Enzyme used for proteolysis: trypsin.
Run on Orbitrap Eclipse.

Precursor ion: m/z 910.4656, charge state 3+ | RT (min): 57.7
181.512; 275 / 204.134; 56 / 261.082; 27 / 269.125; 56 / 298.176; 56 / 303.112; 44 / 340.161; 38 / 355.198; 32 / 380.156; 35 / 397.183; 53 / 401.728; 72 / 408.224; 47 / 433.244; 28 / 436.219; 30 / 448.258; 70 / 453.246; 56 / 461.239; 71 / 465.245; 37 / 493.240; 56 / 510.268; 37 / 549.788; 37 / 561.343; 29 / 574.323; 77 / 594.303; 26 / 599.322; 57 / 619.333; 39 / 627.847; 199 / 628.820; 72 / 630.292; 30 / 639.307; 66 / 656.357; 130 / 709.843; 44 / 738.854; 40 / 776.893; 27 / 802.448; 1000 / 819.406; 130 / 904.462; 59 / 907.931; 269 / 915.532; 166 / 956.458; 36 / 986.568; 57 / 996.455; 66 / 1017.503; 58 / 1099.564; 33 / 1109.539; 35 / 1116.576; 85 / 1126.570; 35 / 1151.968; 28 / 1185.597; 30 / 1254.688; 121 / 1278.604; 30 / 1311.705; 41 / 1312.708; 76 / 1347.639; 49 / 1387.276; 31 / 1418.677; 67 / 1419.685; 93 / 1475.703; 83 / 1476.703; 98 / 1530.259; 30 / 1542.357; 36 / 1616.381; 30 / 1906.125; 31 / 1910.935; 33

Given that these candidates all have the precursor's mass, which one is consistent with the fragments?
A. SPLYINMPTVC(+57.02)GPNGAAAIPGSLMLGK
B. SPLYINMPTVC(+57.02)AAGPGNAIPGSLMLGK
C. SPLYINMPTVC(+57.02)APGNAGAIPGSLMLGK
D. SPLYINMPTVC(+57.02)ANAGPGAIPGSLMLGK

It is B, SPLYINMPTVC(+57.02)AAGPGNAIPGSLMLGK. b and y ions matched in the spectrum: 13 for A, 20 for B, 14 for C and 14 for D.

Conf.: 0.99
Peak labels:
204.134	y2
448.258	y4
561.343	y5
802.448	y8
401.728	y8^2
915.532	y9
986.568	y10
1254.688	y13
627.847	y13^2
1311.705	y14
656.357	y14^2
298.176	b3
461.239	b4
574.323	b5
819.406	b7
1017.503	b9
1116.576	b10
1347.639	b12
1418.677	b13
1475.703	b14
619.333	y13-NH3^2
1126.570	y23-NH3^2
433.244	a4
904.462	prec-H2O^3
269.125	int(PGN)
303.112	int(C(+57.02)AA)
340.161	int(PGNA)
355.198	int(IPGS)
453.246	int(PGNAI)
599.322	int(PGSLML)
1419.685	b13 M+1
1476.703	b14 M+1